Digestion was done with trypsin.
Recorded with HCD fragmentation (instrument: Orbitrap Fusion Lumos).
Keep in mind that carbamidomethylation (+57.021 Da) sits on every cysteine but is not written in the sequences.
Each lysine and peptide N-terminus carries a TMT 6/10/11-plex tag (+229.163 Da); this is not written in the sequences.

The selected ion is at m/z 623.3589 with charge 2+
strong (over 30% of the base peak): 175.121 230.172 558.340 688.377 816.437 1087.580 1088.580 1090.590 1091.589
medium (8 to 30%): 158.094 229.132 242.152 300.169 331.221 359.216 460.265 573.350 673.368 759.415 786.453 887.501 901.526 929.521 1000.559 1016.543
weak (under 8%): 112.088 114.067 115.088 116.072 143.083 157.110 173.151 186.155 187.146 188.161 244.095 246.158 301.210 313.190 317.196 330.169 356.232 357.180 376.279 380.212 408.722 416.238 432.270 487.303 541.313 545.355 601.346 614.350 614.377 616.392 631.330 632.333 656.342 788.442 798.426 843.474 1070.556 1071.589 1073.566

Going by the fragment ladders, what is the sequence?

For the precursor at m/z 623.3589 in charge state 2+, the neutral mass is 1244.703 Da.

Starting from water plus a proton (19.018), the y series reads from the C-terminus:
y1 175.121: +156.103 = R
y2 246.158: +71.037 = A
y3 317.196: +71.038 = A
y5 487.303: +170.107 = tentatively A + V, or G + L/I, order unknown
y6 558.340: +71.037 = A
y7 673.368: +115.028 = D
y8 786.453: +113.085 = L/I
y9 887.501: +101.048 = T
Delta mass, final y ion to intact peptide (MH+): 358.21 = E with the terminal +229.16

b ions: N-terminus first, starting mass one proton (1.007):
b1 359.216: +358.209 = E with the terminal +229.16
b2 460.265: +101.049 = T
b3 573.350: +113.085 = L/I
b4 688.377: +115.027 = D
b5 759.415: +71.038 = A
b6 816.437: +57.022 = G
b7 929.521: +113.084 = L/I
b8 1000.559: +71.038 = A
b9 1071.589: +71.030 = A
Beyond the last b ion, up to the whole peptide (MH+, less water): 156.11 = R

The peptide matched here is ETLDAGLAAR; its mass is calculated as 1244.693 Da. The masses do not tell L from I, so that choice is not read from the ladders.

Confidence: 99%
Annotated peaks:
m/z 558.340: y6
m/z 816.437: b6
m/z 688.377: b4
m/z 175.121: y1
m/z 230.172: tag ion
m/z 887.501: y9
m/z 929.521: b7
m/z 359.216: b1
m/z 158.094: y1-NH3
m/z 759.415: b5
m/z 460.265: b2
m/z 331.221: a1
m/z 1000.559: b8
m/z 229.132: y2-NH3
m/z 901.526: a7
m/z 300.169: y3-NH3
m/z 673.368: y7
m/z 573.350: b3
m/z 242.152: AGL internal
m/z 786.453: y8
m/z 487.303: y5
m/z 115.088: AA-CO internal
m/z 317.196: y3
m/z 246.158: y2
m/z 313.190: AGLA internal
m/z 545.355: a3
m/z 432.270: a2
m/z 330.169: TLD internal
m/z 1071.589: b9
m/z 244.095: DAG internal
m/z 357.180: LDAG internal
m/z 112.088: imm R-NH3
m/z 656.342: y7-NH3
m/z 541.313: y6-NH3
m/z 143.083: AA internal
m/z 788.442: a6
m/z 614.350: precursor-H2O^2
m/z 157.110: y1-H2O
m/z 798.426: b6-H2O